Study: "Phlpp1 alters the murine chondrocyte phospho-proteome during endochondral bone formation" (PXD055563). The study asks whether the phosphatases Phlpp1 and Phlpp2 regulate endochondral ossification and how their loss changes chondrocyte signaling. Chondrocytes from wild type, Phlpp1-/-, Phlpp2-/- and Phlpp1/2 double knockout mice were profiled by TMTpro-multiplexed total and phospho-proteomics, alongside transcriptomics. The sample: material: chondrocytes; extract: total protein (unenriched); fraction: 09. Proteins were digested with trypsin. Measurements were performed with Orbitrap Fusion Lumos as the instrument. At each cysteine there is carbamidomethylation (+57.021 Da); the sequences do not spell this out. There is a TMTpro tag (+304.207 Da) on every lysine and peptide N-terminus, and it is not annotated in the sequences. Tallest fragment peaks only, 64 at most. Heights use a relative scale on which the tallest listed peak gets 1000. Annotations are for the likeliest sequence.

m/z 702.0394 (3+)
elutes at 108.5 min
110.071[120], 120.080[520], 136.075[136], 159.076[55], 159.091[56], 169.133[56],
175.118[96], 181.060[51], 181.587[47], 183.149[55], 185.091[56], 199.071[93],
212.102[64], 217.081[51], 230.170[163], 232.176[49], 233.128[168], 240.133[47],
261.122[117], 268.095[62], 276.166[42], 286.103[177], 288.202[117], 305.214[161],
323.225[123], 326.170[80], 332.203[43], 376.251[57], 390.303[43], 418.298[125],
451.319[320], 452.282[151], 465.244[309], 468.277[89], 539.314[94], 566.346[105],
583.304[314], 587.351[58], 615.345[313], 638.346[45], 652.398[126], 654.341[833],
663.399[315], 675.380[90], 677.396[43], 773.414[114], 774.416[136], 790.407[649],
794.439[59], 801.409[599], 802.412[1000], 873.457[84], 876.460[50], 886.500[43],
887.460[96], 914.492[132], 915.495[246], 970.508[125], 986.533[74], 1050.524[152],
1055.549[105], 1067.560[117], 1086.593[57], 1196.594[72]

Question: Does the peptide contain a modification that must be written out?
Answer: Negative.

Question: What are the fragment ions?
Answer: F immonium at 120.080; Y immonium at 136.075; cleaved tag at 305.214; internal PLD at 326.170; y3^2+ at 332.203; y1 at 451.319; b1 at 465.244; y2 at 566.346; y3 at 663.399; b3 at 675.380; b4 at 790.407; y4 at 794.439; b5 at 887.460; b6 at 1050.524

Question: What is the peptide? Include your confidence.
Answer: CPLDPYFIMPDK (0.99)

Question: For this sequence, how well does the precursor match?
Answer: The theoretical m/z is 702.0416, which gives an error of -3.1 ppm.

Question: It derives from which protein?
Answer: DNA replication licensing factor MCM5 (Mcm5, P49718), residues 207 to 218.

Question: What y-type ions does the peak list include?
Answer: y1, y2, y3 and y4.